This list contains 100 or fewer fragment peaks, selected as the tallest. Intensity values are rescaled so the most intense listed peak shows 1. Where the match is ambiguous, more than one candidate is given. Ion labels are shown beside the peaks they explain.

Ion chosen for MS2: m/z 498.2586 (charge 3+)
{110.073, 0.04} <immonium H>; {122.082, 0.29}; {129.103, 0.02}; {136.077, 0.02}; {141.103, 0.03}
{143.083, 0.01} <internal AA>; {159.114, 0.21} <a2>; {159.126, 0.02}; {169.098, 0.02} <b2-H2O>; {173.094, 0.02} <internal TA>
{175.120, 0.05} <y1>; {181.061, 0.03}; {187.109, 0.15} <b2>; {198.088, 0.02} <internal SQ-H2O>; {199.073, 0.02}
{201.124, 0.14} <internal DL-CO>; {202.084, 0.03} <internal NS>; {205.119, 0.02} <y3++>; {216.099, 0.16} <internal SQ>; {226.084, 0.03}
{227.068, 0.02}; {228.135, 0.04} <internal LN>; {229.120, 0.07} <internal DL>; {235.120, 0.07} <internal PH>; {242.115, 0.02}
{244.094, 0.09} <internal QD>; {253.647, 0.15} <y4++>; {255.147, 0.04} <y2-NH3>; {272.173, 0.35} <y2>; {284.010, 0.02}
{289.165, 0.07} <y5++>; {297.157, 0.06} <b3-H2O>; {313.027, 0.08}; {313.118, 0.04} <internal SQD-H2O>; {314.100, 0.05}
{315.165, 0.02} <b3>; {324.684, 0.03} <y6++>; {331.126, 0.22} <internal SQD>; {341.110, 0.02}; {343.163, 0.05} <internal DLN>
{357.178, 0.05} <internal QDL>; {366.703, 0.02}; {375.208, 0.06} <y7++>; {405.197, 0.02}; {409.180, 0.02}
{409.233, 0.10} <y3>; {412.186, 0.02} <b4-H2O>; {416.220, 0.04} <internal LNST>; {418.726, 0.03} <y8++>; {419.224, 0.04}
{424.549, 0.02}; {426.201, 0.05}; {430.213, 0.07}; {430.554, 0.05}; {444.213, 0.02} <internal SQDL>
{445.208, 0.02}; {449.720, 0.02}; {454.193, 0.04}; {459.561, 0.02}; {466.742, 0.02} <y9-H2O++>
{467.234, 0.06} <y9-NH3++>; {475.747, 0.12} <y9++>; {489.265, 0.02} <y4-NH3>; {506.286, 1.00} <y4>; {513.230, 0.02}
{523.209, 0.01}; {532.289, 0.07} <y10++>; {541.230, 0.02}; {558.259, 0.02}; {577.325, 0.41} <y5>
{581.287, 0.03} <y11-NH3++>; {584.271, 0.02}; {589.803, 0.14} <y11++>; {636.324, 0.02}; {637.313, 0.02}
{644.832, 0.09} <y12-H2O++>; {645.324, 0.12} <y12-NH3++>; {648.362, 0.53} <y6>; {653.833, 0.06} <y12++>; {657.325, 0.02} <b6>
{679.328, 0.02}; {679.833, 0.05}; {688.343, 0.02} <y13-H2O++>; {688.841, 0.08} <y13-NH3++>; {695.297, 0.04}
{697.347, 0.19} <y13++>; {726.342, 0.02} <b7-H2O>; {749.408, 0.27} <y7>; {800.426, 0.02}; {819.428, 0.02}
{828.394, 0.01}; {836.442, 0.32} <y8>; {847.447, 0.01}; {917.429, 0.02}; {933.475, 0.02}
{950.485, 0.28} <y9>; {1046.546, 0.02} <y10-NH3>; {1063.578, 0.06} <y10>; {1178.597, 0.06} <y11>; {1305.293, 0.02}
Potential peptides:
  VSQDLNSTAAPHPR: 99%
Calculated mass: 1491.7430 Da
Backbone bonds with an ion: 13 of 13
Protein match: Snurportin-1 (SNUPN, O95149)
Protein positions: 14-27
Taxon: Homo sapiens
Observed mass: 1491.754 Da

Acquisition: The sample analysed here came from Homo sapiens. Fragmentation used: HCD.